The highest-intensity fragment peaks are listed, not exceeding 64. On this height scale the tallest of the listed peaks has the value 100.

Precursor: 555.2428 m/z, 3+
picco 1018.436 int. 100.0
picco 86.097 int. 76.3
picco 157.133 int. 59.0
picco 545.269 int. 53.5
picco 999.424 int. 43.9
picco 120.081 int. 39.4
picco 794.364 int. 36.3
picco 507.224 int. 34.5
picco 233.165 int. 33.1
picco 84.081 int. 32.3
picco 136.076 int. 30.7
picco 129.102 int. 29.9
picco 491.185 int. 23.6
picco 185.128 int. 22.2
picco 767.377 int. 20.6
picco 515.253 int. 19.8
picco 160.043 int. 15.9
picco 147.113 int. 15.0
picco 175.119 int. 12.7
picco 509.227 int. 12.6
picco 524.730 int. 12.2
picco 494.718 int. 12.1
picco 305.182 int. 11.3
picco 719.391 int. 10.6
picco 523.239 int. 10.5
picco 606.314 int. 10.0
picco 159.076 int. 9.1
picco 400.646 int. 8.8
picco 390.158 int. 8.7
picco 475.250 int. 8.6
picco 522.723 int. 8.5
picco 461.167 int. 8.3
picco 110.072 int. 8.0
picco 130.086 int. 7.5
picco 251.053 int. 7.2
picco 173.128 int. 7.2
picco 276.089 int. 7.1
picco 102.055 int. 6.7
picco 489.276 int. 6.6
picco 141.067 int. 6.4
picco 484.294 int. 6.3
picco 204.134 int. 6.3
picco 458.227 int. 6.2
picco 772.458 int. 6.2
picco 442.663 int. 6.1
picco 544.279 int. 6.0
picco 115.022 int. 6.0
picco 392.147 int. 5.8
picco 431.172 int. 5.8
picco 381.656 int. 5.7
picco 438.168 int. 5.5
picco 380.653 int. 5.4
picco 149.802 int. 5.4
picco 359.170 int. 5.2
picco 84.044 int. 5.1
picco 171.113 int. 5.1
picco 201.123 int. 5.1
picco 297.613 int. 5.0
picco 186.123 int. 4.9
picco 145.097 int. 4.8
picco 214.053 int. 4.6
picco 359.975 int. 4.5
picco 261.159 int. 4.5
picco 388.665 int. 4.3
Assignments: 175.119 is y1 +R; 794.364 is b7; 110.072 is immonium H; 136.076 is immonium Y
Candidates, best first:
* THHSAPYMGM(ox)AMASR [doubtful]
* THHSAPYMGMAM(ox)ASR [doubtful]
* THHSAPYM(ox)GMAMASR [doubtful]
The peaks do not settle the modification site.
Observed mass: 1662.707 Da

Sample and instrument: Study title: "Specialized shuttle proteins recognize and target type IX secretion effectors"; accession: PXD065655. Sample species: Flavobacterium johnsoniae. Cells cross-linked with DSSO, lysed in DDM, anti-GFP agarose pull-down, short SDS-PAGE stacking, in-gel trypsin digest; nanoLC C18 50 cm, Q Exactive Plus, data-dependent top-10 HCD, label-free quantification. The sample: strain: CJ1827 (streptomycin-resistant derivative of ATCC 17061); material: cell lysate; medium: Casitone Yeast Extract (CYE); extract: anti-GFP co-immunoprecipitation after DSSO cross-linking. Protein cleavage by trypsin. What were the spectra measured on? Q Exactive Plus. Charge deconvolution was applied to those fragments whose charge was readable.